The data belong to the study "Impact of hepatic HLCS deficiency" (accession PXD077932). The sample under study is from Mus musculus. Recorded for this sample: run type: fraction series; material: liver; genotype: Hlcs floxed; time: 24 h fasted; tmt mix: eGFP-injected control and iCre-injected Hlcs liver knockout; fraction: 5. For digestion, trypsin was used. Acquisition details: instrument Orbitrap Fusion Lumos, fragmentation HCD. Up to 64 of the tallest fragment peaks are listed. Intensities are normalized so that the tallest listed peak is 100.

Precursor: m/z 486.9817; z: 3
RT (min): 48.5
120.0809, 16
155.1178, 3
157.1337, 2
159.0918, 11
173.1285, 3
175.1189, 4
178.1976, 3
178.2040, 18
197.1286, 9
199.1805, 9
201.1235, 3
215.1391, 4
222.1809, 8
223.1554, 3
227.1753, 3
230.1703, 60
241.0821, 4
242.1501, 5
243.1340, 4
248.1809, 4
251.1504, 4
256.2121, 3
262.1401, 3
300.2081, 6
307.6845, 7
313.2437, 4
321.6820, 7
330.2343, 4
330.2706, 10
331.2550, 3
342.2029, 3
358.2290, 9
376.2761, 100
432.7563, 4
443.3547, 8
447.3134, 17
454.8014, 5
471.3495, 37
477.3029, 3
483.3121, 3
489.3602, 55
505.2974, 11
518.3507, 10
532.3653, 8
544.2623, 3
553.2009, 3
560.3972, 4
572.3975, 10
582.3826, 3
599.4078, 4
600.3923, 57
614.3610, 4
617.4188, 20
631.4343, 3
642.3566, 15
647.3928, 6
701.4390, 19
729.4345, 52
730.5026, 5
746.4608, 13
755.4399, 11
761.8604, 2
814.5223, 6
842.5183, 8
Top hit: K(+229.16)LEELQLK(+229.16), fairly confident, 95%
Elemental formula: C61[13C]8H121N13[15N]2O18 | Calculated mass: 1457.9223 Da | Precursor mass error: +0.7 ppm | Matched intensity: 63% | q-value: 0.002 | Protein match: Serine/threonine-protein phosphatase 2A 56 kDa regulatory subunit alpha isoform (Ppp2r5a, Q6PD03) | Residues: 457-464 | Taxon: Mus musculus
Assignments:
215.1391  int(LE-CO)
227.1753  b2-H2O++
230.1703  whole tag
242.1501  int(LQ)
243.1340  int(LE)
330.2706  a1
376.2761  y1
443.3547  a2
471.3495  b2
489.3602  y2
572.3975  a3
582.3826  b3-H2O
599.4078  y3-H2O
600.3923  b3
617.4188  y3
701.4390  a4
729.4345  b4
730.5026  y4
814.5223  a5
842.5183  b5